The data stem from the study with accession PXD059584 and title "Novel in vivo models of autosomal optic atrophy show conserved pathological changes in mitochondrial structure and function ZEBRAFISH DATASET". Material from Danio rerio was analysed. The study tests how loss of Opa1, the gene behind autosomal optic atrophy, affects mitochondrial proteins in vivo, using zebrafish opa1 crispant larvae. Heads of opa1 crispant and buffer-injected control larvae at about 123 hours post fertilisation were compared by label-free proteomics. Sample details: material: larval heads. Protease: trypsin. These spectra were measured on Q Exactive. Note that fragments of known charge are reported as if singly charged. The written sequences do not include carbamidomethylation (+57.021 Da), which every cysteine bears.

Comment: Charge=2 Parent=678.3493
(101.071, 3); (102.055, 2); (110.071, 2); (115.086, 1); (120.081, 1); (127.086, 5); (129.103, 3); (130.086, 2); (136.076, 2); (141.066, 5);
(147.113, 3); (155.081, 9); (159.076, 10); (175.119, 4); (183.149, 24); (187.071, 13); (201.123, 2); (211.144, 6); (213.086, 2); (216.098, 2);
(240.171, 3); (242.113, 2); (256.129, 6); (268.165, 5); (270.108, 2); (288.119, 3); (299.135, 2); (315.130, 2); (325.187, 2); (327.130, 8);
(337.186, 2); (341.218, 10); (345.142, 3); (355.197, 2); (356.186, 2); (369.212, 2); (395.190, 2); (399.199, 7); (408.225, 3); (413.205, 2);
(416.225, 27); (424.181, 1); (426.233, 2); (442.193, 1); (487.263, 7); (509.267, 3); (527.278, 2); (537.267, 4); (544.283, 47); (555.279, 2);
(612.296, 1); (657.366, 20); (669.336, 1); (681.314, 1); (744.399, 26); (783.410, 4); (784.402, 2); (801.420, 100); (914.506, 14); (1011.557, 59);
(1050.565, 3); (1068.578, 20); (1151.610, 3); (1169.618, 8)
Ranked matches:
1. SAEAVPSLNGSPAR [possible]
2. SAEAPVSLNGSPAR [unlikely]
Neutral mass: 1354.684 Da
Peaks accounted for, assuming the first:
- E immonium, 102.06
- b2-H2O, 141.07
- b2, 159.08
- y1, 175.12
- internal GSP, 242.11
- internal SPA, 256.13
- internal AVP, 268.17
- b3-H2O, 270.11
- b3, 288.12
- internal AVPS, 355.20
- y5, 487.26
- b6-H2O, 537.27
- b6, 555.28
- y8-H2O, 783.41
- y8-NH3, 784.40
- y8, 801.42
- y11-H2O, 1050.57
- y11, 1068.58